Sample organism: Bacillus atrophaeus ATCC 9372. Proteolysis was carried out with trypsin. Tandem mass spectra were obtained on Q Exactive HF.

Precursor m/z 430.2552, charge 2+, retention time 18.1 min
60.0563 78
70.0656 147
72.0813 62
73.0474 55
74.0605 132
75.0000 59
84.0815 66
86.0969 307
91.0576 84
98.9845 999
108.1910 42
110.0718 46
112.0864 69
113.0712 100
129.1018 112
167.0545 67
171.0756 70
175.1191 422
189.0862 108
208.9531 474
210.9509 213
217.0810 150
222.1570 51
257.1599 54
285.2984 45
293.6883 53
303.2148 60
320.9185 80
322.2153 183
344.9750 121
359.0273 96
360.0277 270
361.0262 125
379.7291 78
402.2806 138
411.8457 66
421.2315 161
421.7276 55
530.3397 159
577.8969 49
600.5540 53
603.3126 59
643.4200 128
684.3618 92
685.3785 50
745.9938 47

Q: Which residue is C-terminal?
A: Arginine (R).

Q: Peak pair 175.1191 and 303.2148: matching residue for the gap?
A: That is a gap of 128.0957, so it matches lysine (K) (residue mass 128.0950).

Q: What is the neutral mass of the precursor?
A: Take the m/z, subtract 1.00728, multiply what remains by 2, and you get 858.496 Da.

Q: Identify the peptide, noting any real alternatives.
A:
1. TDLQVKR: 0.99

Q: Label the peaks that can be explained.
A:
72.0813,V immonium
74.0605,a1
84.0815,K-NH3 immonium
86.0969,L/I immonium
112.0864,R-NH3 immonium
175.1191,y1
189.0862,a2
217.0810,b2
257.1599,y4-NH3++
303.2148,y2
322.2153,y5++
379.7291,y6++
402.2806,y3
530.3397,y4
643.4200,y5
685.3785,b6

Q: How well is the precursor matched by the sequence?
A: Expected m/z 430.2534; deviation +4.1 ppm.

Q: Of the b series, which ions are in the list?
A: b2 and b6.

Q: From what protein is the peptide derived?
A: Ion channel associated enzyme (BATR1942_20010, A0ABM5M4F4), residues 10 to 16.

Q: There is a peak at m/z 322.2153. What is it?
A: m/z 322.2153 represents y5++, namely the last 5 residues (LQVKR), charge 2+.